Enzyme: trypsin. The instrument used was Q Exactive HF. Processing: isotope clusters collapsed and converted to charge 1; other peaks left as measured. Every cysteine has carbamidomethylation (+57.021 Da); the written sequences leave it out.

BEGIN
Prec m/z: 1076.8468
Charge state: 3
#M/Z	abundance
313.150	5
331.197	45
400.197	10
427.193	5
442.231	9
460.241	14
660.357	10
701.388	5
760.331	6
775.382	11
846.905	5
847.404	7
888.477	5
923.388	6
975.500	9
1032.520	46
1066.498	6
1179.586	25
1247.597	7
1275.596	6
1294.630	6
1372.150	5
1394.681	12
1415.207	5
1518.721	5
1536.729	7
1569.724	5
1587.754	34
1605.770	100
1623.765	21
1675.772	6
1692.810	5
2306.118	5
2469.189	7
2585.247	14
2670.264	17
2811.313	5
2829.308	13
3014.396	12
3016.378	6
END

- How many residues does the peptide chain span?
  A total of 30 residues.

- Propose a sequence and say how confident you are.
  VNWSASDYKPVSTTSPNTNFGSLDSIEPSK
Probability: 99%
Alternative assignments: none in contention

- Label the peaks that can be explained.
  1605.770	y15
1032.520	y10
331.197	y3
1587.754	y15-H2O
1179.586	y11
1623.765	b15
460.241	y4
2829.308	y27
1394.681	y13
775.382	y7
660.357	y6
400.197	b3
442.231	y4-H2O
975.500	y9
1247.597	b11
1536.729	b14
847.404	y16²⁺ isotope
2469.189	y23
1675.772	y16-NH3
760.331	b7
923.388	b8
846.905	y16²⁺
2811.313	y27-H2O
1518.721	b14-H2O
313.150	internal PNT
1692.810	y16
427.193	internal PNTN
888.477	y8

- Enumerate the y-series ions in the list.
  y3, y4, y6, y7, y8, y9, y10, y11, y13, y15, y16, y23 and y27.

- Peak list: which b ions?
  b3, b7, b8, b11, b14 and b15.